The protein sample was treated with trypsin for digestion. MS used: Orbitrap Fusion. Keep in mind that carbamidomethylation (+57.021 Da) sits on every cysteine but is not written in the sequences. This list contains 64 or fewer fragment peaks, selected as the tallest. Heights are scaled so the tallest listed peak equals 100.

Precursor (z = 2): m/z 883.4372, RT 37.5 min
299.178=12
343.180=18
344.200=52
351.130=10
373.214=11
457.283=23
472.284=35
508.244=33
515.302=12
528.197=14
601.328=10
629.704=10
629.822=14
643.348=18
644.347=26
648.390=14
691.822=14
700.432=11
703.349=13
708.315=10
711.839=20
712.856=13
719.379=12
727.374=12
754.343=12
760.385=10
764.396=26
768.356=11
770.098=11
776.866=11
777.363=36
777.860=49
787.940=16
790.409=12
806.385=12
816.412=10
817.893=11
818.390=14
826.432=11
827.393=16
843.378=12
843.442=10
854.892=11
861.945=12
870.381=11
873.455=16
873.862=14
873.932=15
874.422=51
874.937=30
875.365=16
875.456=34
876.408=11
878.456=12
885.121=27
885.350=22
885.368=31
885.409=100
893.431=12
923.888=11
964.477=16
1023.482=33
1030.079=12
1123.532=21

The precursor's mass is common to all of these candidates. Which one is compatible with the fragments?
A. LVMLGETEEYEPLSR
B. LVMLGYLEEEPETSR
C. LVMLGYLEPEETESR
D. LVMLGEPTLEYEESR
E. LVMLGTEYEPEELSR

The answer is A. Matched ions (b and y): 11 for A, 4 for B, 4 for C, 6 for D and 4 for E.

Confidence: secure, 99%
Matched peaks:
  344.200 b3
  457.283 b4
  472.284 y4
  601.328 y5
  643.348 b6
  711.839 y12 2+
  764.396 y6
  768.356 y13-H2O 2+
  777.363 y13 2+
  777.860 y13 2+ isotope
  817.893 y14-H2O 2+
  818.390 y14-NH3 2+
  873.455 b8
  874.422 prec-H2O 2+
  874.937 prec-NH3 2+
  876.408 y7-NH3
  893.431 y7
  1123.532 y9